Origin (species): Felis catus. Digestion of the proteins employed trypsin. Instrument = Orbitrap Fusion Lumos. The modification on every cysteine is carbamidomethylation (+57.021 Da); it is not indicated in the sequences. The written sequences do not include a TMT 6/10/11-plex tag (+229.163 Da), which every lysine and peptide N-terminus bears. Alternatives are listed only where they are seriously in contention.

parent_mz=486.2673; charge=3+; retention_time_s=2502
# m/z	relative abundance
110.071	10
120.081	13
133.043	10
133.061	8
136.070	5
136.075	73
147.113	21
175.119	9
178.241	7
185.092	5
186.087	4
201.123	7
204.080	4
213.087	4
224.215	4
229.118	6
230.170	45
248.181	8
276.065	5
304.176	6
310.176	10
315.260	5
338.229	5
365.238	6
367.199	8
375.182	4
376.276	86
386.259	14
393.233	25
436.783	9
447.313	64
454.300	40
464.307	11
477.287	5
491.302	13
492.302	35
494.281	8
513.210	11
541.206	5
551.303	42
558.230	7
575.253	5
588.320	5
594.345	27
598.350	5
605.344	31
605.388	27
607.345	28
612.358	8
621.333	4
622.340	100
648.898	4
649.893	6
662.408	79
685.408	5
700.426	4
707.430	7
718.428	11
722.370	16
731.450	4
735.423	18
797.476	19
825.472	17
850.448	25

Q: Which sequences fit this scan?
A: YTGALDCAK
Assignment confidence: confident, 99%
Alternatives: none

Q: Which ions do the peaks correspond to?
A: Imm-C(cam) at 133.043, Imm-Y at 136.075, internal-LD-CO at 201.123, internal-LD at 229.118, intact tag at 230.170, internal-DC at 276.065, y3++ at 304.176, a1 at 365.238, y1 at 376.276, b1 at 393.233, y2 at 447.313, b2 at 494.281, b3 at 551.303, a4 at 594.345, y3 at 607.345, b4 at 622.340, a5 at 707.430, y4 at 722.370, b5 at 735.423, b6 at 850.448

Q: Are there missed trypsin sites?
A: No missed cleavages.

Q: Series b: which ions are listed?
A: b1, b2, b3, b4, b5 and b6.

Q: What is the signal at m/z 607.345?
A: The signal at m/z 607.345 corresponds to y3, namely the last 3 residues (CAK), charge 1+.

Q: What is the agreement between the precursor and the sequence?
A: From the calculated m/z, 486.2672, an error of +0.2 ppm follows.